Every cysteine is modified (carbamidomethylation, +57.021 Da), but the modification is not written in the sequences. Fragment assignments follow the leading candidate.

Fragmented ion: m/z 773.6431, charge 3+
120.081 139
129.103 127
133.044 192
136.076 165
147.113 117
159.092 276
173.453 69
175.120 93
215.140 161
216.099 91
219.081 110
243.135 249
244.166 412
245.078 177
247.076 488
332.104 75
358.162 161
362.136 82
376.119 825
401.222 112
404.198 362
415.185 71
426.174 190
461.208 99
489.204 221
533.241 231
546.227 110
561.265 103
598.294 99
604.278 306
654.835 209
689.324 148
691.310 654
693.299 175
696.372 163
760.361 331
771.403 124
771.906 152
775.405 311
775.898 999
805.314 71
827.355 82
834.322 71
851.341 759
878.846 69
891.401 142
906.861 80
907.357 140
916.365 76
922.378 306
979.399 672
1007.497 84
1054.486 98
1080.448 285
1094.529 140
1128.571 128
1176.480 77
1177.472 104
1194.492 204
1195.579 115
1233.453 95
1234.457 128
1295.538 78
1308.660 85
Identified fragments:
| m/z | ion |
|---|---|
| 147.113 | y1 +K |
| 244.166 | y2 +P |
| 404.198 | y3 +C |
| 533.241 | y4 +E |
| 604.278 | y5 +A |
| 691.310 | y6 +S |
| 851.341 | y7 +C |
| 426.174 | y7(2+) |
| 922.378 | y8 +A |
| 979.399 | y9 +G |
| 1080.448 | y10 +T |
| 1194.492 | y11 +N |
| 1295.538 | y12 +T |
| 247.076 | b2 +MD |
| 376.119 | b3 +E |
| 489.204 | b4 +L |
| 546.227 | b5 +G |
| 693.299 | b6 +F |
| 129.103 | y1-H2O |
| 834.322 | y7-NH3 |
| 1176.480 | y11-H2O |
| 1177.472 | y11-NH3 |
| 805.314 | y15-NH3(2+) |
| 878.846 | y16-NH3(2+) |
| 906.861 | y17-H2O(2+) |
| 907.357 | y17-NH3(2+) |
| 219.081 | a2 |
| 461.208 | a4 |
| 215.140 | internal EL-CO |
| 216.099 | internal TN |
| 243.135 | internal EL |
| 245.078 | internal DE |
| 332.104 | internal GNC |
| 358.162 | internal DEL |
| 415.185 | internal DELG |
| 120.081 | F immonium |
| 133.044 | C(cam) immonium |
Rank 1: MDELGFGNCTNTGACSAECPK (prob. 99%)
Mods: only the fixed ones; Precursor error: +0.1 ppm; Explained intensity: 65%; Bonds covered: 17 of 20; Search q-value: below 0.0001; Observed mass: 2317.907 Da; Order not fixed by the main ion series: M1-D2, G7-C9

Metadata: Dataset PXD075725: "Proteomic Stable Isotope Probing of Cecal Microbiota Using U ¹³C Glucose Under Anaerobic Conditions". Proteomic stable isotope probing was used to identify active members of mouse cecal microbiota that assimilate carbon from glucose. Cecal microbiota were incubated anaerobically in deoxygenated M9 medium with 100% U-13C glucose, and proteins were analysed by metaproteomics to measure 13C incorporation. Recorded for this sample: organism: mouse cecal microbiota; treatment: 100% U-13C glucose labelling; medium: deoxygenated M9 medium with 0.3 g/L sodium thioglycolate; setting: anaerobic incubation. Proteins were cut into peptides with trypsin. Mass spectrometer: Orbitrap Fusion Lumos. Fragmentation method: HCD.